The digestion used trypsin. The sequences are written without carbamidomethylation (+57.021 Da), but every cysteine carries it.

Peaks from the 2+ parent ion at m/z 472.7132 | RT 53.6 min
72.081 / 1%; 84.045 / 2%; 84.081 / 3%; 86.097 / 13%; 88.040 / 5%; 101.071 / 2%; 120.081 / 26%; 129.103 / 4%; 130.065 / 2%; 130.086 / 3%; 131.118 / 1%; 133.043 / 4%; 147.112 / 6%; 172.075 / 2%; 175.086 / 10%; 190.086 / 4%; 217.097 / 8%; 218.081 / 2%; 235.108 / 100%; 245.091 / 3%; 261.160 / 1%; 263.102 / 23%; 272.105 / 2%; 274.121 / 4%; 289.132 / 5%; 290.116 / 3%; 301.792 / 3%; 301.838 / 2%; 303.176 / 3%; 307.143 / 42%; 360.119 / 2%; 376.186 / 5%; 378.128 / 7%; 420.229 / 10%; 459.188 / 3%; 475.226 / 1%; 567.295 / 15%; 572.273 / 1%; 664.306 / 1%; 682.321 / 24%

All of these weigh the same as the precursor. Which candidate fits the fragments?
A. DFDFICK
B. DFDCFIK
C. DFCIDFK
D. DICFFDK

Option A, DFDFICK. Matched fragment ions of the b and y series: 7 for A, 5 for B, 3 for C and 1 for D.

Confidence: confident
Peak identities: 147.112 (y1), 307.143 (y2), 420.229 (y3), 567.295 (y4), 682.321 (y5), 263.102 (b2), 378.128 (b3), 129.103 (y1-H2O), 130.086 (y1-NH3), 289.132 (y2-H2O), 290.116 (y2-NH3), 664.306 (y5-H2O), 245.091 (b2-H2O), 360.119 (b3-H2O), 88.040 (a1), 235.108 (a2), 261.160 (int. FI), 274.121 (int. IC), 376.186 (int. DFI), 84.081 (imm(K-NH3)), 86.097 (imm(L/I)), 120.081 (imm(F)), 133.043 (imm(C(cam)))